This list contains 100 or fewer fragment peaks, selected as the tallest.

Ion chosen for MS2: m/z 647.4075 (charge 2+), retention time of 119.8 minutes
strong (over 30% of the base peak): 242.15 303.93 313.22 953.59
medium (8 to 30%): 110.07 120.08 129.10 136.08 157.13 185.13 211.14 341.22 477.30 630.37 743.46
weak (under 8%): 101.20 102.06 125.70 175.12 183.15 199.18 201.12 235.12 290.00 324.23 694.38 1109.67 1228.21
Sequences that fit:
* LAGVPLIGWVLR: 99%
Modifications: none; Calculated mass: 1292.7969 Da; Share of listed intensity explained: 64%; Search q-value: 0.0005
Annotation: 157.13 is a2 | 175.12 is y1 | 183.15 is internal-PL-CO | 185.13 is b2 | 211.14 is internal-PL | 242.15 is b3 | 313.22 is a4 | 324.23 is internal-PLI | 341.22 is b4 | 477.30 is y8²⁺ | 630.37 is y5 | 743.46 is y6 | 953.59 is y8 | 1109.67 is y10

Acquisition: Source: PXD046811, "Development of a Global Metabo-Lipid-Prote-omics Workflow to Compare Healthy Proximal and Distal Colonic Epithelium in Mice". Species of origin: Mus musculus. Experimental condition: genotype: wild type; health: healthy. Enzyme used for proteolysis: trypsin. Which instrument and fragmentation? Q Exactive HF-X and HCD.